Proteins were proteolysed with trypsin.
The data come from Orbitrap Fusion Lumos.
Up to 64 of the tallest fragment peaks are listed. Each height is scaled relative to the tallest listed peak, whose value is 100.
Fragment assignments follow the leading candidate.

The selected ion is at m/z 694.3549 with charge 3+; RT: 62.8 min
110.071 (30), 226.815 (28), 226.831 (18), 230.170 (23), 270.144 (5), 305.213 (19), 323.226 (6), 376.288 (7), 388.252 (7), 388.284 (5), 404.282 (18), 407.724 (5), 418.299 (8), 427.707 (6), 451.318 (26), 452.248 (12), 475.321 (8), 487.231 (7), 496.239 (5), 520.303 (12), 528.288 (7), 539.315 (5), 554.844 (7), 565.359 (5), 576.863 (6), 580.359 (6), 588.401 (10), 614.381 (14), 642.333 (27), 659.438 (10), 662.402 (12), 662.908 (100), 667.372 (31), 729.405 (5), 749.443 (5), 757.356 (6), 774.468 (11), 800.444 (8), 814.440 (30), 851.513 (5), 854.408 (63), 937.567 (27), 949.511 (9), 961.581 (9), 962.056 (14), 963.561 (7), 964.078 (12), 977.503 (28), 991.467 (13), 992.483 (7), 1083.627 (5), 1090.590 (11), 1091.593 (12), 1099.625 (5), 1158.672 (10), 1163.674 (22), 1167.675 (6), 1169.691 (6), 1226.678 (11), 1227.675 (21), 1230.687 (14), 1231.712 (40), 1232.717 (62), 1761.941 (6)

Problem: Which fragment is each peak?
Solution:
- immonium H, 110.07
- whole tag, 305.21
- y7^2, 427.71
- y8-H2O^2, 487.23
- y8^2, 496.24
- b2, 520.30
- y4, 528.29
- y5, 642.33
- b3, 667.37
- y6, 757.36
- b4, 814.44
- y7, 854.41
- a5, 949.51
- b5, 977.50
- y8, 991.47
- b6, 1090.59
- b6 isotope, 1091.59

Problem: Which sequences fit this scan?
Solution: [TMTpro]-SQFFYIHPDNPQQR
Probability correct: 0.99

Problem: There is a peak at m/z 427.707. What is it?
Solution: The ion observed at m/z 427.707 is y7^2. It represents the last 7 residues (PDNPQQR), charge 2+.